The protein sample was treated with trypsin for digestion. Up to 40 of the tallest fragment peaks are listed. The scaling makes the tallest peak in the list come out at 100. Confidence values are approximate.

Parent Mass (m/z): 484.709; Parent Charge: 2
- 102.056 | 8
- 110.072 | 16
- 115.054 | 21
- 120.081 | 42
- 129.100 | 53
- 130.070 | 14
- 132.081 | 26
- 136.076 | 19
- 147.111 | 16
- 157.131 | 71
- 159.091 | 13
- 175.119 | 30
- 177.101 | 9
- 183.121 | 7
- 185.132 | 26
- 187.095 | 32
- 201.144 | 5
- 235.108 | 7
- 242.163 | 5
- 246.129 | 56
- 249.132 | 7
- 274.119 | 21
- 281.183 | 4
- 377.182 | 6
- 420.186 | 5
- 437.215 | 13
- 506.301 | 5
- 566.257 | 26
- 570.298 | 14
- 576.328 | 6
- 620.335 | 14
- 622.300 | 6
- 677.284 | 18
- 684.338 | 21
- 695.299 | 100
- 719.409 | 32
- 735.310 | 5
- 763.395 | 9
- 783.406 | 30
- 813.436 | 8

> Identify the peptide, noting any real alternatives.
1) SWEEFDR, probability 95%

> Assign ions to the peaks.
y1 at 175.119; y3 at 437.215; y4 at 566.257; y5 at 695.299; b2 at 274.119; y3-NH3 at 420.186; y5-H2O at 677.284; E immonium at 102.056; F immonium at 120.081; W immonium at 159.091

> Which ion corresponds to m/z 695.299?
At m/z 695.299: y5, corresponding to the last 5 residues (EEFDR), charge 1+.

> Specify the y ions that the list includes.
y1, y3, y4 and y5.

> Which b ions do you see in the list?
b2.

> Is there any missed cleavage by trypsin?
The peptide contains none.